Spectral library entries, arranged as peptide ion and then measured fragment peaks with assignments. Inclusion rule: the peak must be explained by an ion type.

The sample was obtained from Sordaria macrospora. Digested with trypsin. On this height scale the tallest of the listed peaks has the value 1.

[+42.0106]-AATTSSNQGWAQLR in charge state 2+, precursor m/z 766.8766
145.0971 ... 0.084 [internal AT-CO]
155.0812 ... 0.068 [internal AT-H2O]
173.0915 ... 0.062 [internal AT]
175.1190 ... 0.255 [y1]
185.0921 ... 0.488 [b2]
203.1029 ... 0.045 [internal TT]
258.1448 ... 0.072 [a3]
268.1290 ... 0.332 [b3-H2O]
286.1396 ... 0.235 [b3]
288.2029 ... 0.243 [y2]
369.1767 ... 0.562 [b4-H2O]
387.1866 ... 0.063 [b4]
399.2348 ... 0.033 [y3-NH3]
416.2611 ... 0.294 [y3]
456.2090 ... 0.196 [b5-H2O]
470.2711 ... 0.038 [y4-NH3]
487.2982 ... 0.655 [y4]
543.2401 ... 0.046 [b6-H2O]
673.3776 ... 0.227 [y5]
730.3990 ... 0.871 [y6]
803.3494 ... 0.068 [b8]
841.4324 ... 0.081 [y7-NH3]
858.4576 ... 0.321 [y7]
955.4678 ... 0.069 [y8-NH3]
972.4950 ... 0.513 [y8]
1042.4979 ... 0.095 [y9-NH3]
1059.5337 ... 0.792 [y9]
1129.5409 ... 0.142 [y10-NH3]
1146.5620 ... 1.000 [y10]
1230.5881 ... 0.089 [y11-NH3]
1247.6091 ... 0.480 [y11]
Estimated probability: 0.99

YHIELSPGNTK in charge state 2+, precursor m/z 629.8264
102.0546 ... 0.046 [E immonium]
110.0714 ... 0.155 [H immonium]
129.1025 ... 0.059 [y1-H2O]
130.0865 ... 0.028 [y1-NH3]
136.0757 ... 0.461 [Y immonium]
147.1128 ... 0.053 [y1]
223.1553 ... 0.067 [internal HI-CO]
248.1606 ... 0.049 [y2]
251.1495 ... 0.069 [internal HI]
269.1256 ... 0.043 [internal PGN]
273.1348 ... 0.200 [a2]
301.1292 ... 1.000 [b2]
370.1721 ... 0.038 [internal PGNT]
396.2026 ... 0.025 [b3-H2O]
414.2144 ... 0.240 [b3]
498.2682 ... 0.064 [y5-H2O]
499.2508 ... 0.085 [y5-NH3]
516.2775 ... 0.487 [y5]
543.2524 ... 0.087 [b4]
548.2927 ... 0.174 [y10(2+)]
603.3107 ... 0.203 [y6]
656.3445 ... 0.021 [b5]
716.3900 ... 0.145 [y7]
725.3629 ... 0.024 [b6-H2O]
743.3679 ... 0.028 [b6]
827.4173 ... 0.079 [y8-H2O]
845.4352 ... 0.339 [y8]
940.5055 ... 0.018 [y9-H2O]
958.5200 ... 0.605 [y9]
Estimated probability: 0.99